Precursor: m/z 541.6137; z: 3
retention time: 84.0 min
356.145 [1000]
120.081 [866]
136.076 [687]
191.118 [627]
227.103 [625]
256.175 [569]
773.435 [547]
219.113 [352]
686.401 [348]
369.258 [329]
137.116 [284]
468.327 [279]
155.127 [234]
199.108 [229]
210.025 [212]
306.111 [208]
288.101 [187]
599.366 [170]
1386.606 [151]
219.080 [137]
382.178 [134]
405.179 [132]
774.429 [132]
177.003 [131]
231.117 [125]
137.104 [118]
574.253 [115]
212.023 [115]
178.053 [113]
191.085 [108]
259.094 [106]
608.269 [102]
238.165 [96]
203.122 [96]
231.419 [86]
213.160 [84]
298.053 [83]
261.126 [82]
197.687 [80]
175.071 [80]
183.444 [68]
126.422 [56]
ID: AFYPEEISSMVLTK[Label:13C(6)15N(2)] (99%)
Chemical formula: C68[13C]6H115N13[15N]2O23S
Error: +2.4 ppm
Cleavages seen: 10 of 13
Ion assignments: y1 (155.127) | y2 (256.175) | y3 (369.258) | y4 (468.327) | y5 (599.366) | y6 (686.401) | y7 (773.435) | b2 (219.113) | b3 (382.178) | b5 (608.269) | y1-H2O (137.116) | y2-H2O (238.165) | a2 (191.118) | internal SS (175.071) | internal SM-CO (191.085) | internal PE-CO (199.108) | internal MV-CO (203.122) | internal VL (213.160) | internal SM (219.080) | internal PE (227.103) | internal MV (231.117) | internal EE (259.094) | internal YP (261.126) | internal SSM-H2O (288.101) | internal SSM (306.111) | internal PEE (356.145) | internal SSMV (405.179) | Imm-F (120.081) | Imm-Y (136.076)

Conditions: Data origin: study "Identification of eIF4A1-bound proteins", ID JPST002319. The analysed material came from Homo sapiens. The sample: strain: HEK293; material: cells; extract: streptavidin pulldown; silac mix: light naive cells vs heavy SBP-tagged eIF4A1-expressing cells. Protein digestion was performed with trypsin. Which instrument? Q Exactive.